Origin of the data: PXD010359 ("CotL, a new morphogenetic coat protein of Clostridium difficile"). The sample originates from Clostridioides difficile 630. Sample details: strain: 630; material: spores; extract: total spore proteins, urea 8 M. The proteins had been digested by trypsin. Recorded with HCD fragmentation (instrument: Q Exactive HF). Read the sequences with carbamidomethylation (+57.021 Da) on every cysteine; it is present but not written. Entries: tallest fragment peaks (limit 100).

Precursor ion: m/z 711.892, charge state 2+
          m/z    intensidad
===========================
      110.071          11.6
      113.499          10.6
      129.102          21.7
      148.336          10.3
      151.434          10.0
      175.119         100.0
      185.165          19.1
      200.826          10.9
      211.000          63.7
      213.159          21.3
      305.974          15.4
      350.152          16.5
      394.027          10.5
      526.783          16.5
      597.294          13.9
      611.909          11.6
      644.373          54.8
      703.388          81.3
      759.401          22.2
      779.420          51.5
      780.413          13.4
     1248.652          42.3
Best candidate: LVASHRDVLQER
Assignment confidence: 90%
Modifications: none; Molecular formula: C60H103N21O19; Explained intensity: 60%; Bonds covered: 5 of 11; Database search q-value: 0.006; Taxon: Clostridioides difficile; Neutral mass: 1421.769 Da
Peaks accounted for: [(110.071, "H immonium"), (175.119, "y1"), (185.165, "a2"), (213.159, "b2"), (526.783, "y8(2+)"), (644.373, "y5"), (703.388, "prec-NH3(2+)"), (759.401, "y6"), (779.420, "b7")]